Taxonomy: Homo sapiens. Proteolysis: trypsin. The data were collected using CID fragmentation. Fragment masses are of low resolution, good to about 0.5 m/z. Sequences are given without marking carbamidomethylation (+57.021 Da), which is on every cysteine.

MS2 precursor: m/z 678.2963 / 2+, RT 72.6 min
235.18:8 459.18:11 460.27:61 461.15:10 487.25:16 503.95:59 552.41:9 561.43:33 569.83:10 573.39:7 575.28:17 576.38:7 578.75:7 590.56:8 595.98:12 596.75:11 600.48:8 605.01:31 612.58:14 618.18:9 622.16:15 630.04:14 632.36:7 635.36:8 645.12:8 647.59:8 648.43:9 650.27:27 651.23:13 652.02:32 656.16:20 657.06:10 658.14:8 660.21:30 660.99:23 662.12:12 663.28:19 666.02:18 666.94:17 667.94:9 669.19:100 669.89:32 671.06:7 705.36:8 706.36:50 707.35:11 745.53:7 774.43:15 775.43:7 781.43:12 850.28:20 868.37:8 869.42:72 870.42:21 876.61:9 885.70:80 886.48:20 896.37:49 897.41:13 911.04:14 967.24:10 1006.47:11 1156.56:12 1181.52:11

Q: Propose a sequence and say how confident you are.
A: FSDHYMDWVR
Certainty: 0.99

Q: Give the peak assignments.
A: [(669.19, "parent-H2O²⁺"), (869.42, "y6"), (460.27, "y3"), (503.95, "y7²⁺"), (706.36, "y5"), (896.37, "b7"), (561.43, "y8²⁺"), (605.01, "y9²⁺"), (650.27, "b5"), (870.42, "y6+i"), (575.28, "y4"), (487.25, "b4"), (651.23, "b5+i"), (897.41, "b7+i"), (781.43, "b6"), (1006.47, "y7"), (707.35, "y5+i"), (1181.52, "b9"), (459.18, "a4"), (461.15, "y3+i"), (868.37, "a7"), (235.18, "b2"), (632.36, "b5-H2O"), (576.38, "y4+i")]